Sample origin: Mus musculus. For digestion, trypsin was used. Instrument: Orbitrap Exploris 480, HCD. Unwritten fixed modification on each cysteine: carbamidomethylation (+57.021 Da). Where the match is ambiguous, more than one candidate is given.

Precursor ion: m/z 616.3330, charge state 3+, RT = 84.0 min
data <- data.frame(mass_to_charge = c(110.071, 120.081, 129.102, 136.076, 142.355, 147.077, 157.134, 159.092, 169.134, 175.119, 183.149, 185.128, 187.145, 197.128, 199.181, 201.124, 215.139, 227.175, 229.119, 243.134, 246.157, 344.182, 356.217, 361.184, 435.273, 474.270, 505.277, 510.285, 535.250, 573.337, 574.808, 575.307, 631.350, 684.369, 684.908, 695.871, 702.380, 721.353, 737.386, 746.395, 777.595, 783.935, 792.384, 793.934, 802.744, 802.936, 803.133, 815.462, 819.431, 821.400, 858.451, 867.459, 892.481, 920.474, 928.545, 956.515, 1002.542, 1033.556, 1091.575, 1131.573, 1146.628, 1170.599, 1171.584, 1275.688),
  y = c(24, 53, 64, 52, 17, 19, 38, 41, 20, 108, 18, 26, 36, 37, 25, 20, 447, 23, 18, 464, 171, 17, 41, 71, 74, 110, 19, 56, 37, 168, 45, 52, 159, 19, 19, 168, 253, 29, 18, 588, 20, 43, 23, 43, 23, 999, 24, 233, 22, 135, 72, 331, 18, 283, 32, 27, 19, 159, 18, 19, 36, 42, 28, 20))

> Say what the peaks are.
[(120.081, "immonium F"), (157.134, "internal AI-CO"), (175.119, "y1"), (185.128, "internal AI"), (215.139, "a2"), (243.134, "b2"), (344.182, "internal ELT"), (356.217, "b3"), (435.273, "y3"), (510.285, "y8++"), (574.808, "y9++"), (575.307, "y9++ M+1"), (631.350, "y10++"), (695.871, "y11++"), (737.386, "y12-H2O++"), (746.395, "y12++"), (793.934, "y13-H2O++"), (802.936, "y13++"), (858.451, "y14-H2O++"), (867.459, "y14++"), (1002.542, "y8-NH3"), (1131.573, "y9-NH3")]

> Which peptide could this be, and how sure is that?
LELTELEAIREDFLR
Probability: 90%
Other candidates: n/a

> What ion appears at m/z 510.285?
At m/z 510.285 the ion is y8++, which denotes the last 8 residues (AIREDFLR), charge 2+.

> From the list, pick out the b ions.
b2 and b3.

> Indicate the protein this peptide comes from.
TBC1 domain family member 2B (Tbc1d2b, Q3U0J8), residues 932 to 946.